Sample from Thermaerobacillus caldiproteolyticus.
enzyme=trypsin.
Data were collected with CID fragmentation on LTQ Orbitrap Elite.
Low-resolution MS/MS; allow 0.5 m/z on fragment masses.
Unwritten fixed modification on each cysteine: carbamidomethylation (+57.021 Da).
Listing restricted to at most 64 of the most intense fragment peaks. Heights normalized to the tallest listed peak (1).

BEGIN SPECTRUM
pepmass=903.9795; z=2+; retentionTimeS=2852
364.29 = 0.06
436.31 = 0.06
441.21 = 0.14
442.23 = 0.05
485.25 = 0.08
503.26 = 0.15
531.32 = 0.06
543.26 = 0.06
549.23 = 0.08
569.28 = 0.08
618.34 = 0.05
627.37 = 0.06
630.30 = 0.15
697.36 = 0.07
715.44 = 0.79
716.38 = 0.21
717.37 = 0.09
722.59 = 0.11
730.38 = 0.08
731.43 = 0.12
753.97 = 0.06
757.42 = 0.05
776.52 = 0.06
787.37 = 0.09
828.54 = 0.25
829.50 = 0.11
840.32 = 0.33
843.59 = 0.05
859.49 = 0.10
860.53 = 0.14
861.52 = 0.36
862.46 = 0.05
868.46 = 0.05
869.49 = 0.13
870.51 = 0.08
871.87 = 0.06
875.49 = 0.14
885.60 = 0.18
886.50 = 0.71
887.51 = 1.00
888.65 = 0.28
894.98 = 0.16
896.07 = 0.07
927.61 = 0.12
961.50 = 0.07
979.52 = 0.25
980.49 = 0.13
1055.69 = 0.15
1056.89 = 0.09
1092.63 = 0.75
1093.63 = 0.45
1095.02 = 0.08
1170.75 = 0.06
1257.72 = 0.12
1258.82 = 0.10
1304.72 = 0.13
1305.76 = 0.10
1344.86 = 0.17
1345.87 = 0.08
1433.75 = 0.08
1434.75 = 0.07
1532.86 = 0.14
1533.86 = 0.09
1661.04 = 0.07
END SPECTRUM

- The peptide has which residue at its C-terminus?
  Lysine, i.e. K.

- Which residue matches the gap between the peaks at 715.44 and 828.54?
  The spacing of 113.10 matches leucine or isoleucine (L/I), whose residue mass is 113.08.

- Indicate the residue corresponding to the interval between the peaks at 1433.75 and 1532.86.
  The gap comes to 99.11. The residue that fits is valine (V), residue mass 99.07.

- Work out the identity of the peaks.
  y4 at 503.26 | y5 +D at 618.34 | y6 +P at 715.44 | y7 +I at 828.54 | y8 +V at 927.61 | y9 +K at 1055.69 | y10 +D at 1170.75 | y11 +S at 1257.72 | y12 +S at 1344.86 | y13^2 +V at 722.59 | y15^2 +YE at 868.46 | b3 +AYE at 364.29 | b9 at 979.52 | b10 +I at 1092.63 | b12 +PD at 1304.72 | b13 +E at 1433.75 | b14 +V at 1532.86 | b15 +K at 1661.04 | y6-H2O at 697.36 | y15-H2O^2 at 859.49 | b9-H2O at 961.50 | parent-H2O^2 at 894.98 | y6 isotope at 716.38 | y7 isotope at 829.50 | b9 isotope at 980.49 | b10 isotope at 1093.63 | y11 isotope at 1258.82 | b12 isotope at 1305.76 | y12 isotope at 1345.87 | b13 isotope at 1434.75 | b14 isotope at 1533.86

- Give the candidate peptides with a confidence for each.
  AYEVSSDKVIPDEVKK
Assignment confidence: 99%

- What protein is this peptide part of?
  Uncharacterized protein YpuA (DUF1002 family) (HNR31_000063, A0A7W0BYD4), residues 147 to 162.

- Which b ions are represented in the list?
  b3, b9, b10, b12, b13, b14 and b15.

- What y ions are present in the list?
  y4, y5, y6, y7, y8, y9, y10, y11, y12, y13 and y15.

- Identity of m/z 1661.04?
  Ion: b15. m/z: 1661.04. Corresponds to the first 15 residues (AYEVSSDKVIPDEVK), charge 1+.